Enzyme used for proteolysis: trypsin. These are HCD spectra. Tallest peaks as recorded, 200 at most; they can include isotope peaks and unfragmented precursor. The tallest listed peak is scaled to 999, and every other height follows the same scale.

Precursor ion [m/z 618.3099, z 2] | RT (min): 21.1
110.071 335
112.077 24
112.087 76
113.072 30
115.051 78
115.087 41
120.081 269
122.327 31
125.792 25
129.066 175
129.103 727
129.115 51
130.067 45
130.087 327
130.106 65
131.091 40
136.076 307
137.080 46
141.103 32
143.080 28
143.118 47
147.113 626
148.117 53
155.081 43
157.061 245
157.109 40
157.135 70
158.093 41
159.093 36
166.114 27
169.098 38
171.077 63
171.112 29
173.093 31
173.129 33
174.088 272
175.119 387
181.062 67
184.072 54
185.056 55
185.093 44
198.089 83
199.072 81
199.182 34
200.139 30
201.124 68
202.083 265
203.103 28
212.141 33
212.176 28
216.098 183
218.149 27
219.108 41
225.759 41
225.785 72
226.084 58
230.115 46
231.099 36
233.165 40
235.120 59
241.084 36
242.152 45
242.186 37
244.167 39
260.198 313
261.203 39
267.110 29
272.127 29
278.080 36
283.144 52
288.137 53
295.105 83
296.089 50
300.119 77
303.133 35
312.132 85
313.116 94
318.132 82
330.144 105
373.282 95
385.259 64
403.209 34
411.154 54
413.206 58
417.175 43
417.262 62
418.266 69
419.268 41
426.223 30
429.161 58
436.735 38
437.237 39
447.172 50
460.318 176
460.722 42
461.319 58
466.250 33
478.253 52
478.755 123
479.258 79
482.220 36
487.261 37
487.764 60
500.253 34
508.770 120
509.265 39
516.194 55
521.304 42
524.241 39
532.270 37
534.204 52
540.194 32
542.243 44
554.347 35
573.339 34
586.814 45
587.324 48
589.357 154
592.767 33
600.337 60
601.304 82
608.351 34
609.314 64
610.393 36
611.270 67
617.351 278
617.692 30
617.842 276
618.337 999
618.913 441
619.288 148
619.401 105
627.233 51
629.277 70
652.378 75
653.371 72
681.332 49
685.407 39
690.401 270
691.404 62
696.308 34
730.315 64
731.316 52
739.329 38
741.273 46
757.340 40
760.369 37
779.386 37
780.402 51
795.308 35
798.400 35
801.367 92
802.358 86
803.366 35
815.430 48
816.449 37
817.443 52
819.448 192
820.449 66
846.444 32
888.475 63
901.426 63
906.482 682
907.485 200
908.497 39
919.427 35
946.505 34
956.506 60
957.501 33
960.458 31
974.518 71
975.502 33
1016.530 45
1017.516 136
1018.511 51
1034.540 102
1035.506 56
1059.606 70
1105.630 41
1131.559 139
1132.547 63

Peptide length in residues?
11 amino acid residues.

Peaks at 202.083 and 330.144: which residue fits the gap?
The separation is 128.061, consistent with glutamine (Q) at residue mass 128.059.

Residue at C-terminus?
K, lysine.

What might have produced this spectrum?
- NSQSETESIIK - near certain

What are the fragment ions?
y1-H2O at 129.103, y1-NH3 at 130.087, y1-NH3 13C at 131.091, y1 at 147.113, y1 13C at 148.117, a2 at 174.088, b2-H2O at 184.072, b2-NH3 at 185.056, b2 at 202.083, y2-H2O at 242.186, y2 at 260.198, y2 13C at 261.203, int. SET-H2O at 300.119, int. SQS at 303.133, b3-H2O at 312.132, b3-NH3 at 313.116, int. SET at 318.132, b3 at 330.144, y3 at 373.282, b4 at 417.175, int. SETE at 447.172, y4 at 460.318, y4 13C at 461.319, y9-H2O^2 at 508.770, y9-NH3^2 at 509.265, y5 at 589.357, y6 at 690.401, y6 13C at 691.404, y7 at 819.448, y7 13C at 820.449, y8-H2O at 888.475, y8 at 906.482, y8 13C at 907.485, y9-H2O at 1016.530, y9-NH3 at 1017.516, y9-NH3 13C at 1018.511, y9 at 1034.540

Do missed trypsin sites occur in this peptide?
There are none.

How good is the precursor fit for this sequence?
We calculate m/z 618.3093, so the error is +0.9 ppm.

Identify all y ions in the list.
y1, y2, y3, y4, y5, y6, y7, y8 and y9.

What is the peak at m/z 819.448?
m/z 819.448 corresponds to y7, i.e. the last 7 residues (ETESIIK), charge 1+.